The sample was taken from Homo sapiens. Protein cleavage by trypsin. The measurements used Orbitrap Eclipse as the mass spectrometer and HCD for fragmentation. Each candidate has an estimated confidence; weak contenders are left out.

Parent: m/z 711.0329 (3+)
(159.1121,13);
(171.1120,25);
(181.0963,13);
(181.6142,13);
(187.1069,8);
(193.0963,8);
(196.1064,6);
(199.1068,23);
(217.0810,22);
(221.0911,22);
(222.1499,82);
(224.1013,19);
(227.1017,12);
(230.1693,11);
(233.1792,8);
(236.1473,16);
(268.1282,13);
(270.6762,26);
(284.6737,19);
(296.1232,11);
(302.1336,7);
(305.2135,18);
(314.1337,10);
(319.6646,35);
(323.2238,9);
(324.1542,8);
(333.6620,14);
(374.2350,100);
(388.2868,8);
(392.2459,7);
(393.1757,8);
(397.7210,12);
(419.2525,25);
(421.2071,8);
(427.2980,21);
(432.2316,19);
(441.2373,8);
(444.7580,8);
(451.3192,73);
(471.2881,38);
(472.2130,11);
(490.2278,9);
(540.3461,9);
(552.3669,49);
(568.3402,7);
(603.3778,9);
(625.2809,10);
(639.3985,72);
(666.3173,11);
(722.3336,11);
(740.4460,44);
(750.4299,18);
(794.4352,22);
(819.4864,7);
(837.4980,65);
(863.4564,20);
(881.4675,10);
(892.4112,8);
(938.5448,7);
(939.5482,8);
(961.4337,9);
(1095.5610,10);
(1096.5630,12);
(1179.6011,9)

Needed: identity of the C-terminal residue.
Lysine (K).

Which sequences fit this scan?
1. [TMTpro]-S[Phospho]PPPESVDTPTSTK[TMTpro]	almost certain

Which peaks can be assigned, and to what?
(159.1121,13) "?";
(171.1120,25) "?";
(181.0963,13) "?";
(181.6142,13) "?";
(187.1069,8) "?";
(193.0963,8) "?";
(196.1064,6) "?";
(199.1068,23) "?";
(217.0810,22) "?";
(221.0911,22) "?";
(222.1499,82) "?";
(224.1013,19) "?";
(227.1017,12) "?";
(230.1693,11) "?";
(233.1792,8) "?";
(236.1473,16) "?";
(268.1282,13) "?";
(270.6762,26) "?";
(284.6737,19) "?";
(296.1232,11) "int PES-H2O";
(302.1336,7) "int SVD";
(305.2135,18) "intact tag";
(314.1337,10) "int PES";
(319.6646,35) "?";
(323.2238,9) "?";
(324.1542,8) "int PPE";
(333.6620,14) "?";
(374.2350,100) "?";
(388.2868,8) "?";
(392.2459,7) "?";
(393.1757,8) "?";
(397.7210,12) "?";
(419.2525,25) "y(5)++";
(421.2071,8) "int PPPE";
(427.2980,21) "?";
(432.2316,19) "?";
(441.2373,8) "?";
(444.7580,8) "?";
(451.3192,73) "y(1)+";
(471.2881,38) "b(2)-H3PO4+";
(472.2130,11) "b(1)+";
(490.2278,9) "?";
(540.3461,9) "?";
(552.3669,49) "y(2)+";
(568.3402,7) "b(3)-H3PO4+";
(603.3778,9) "?";
(625.2809,10) "int PPESVD";
(639.3985,72) "y(3)+";
(666.3173,11) "b(3)+";
(722.3336,11) "?";
(740.4460,44) "y(4)+";
(750.4299,18) "?";
(794.4352,22) "b(5)-H3PO4+";
(819.4864,7) "y(5)-H2O+";
(837.4980,65) "y(5)+";
(863.4564,20) "?";
(881.4675,10) "b(6)-H3PO4+";
(892.4112,8) "b(5)+";
(938.5448,7) "y(6)+";
(939.5482,8) "y(6)+ M+1";
(961.4337,9) "b(6)-H2O+";
(1095.5610,10) "b(8)-H3PO4+";
(1096.5630,12) "b(8)-H3PO4+ M+1";
(1179.6011,9) "?"

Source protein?
Proliferation marker protein Ki-67 (MKI67, P46013), residues 1131 to 1144.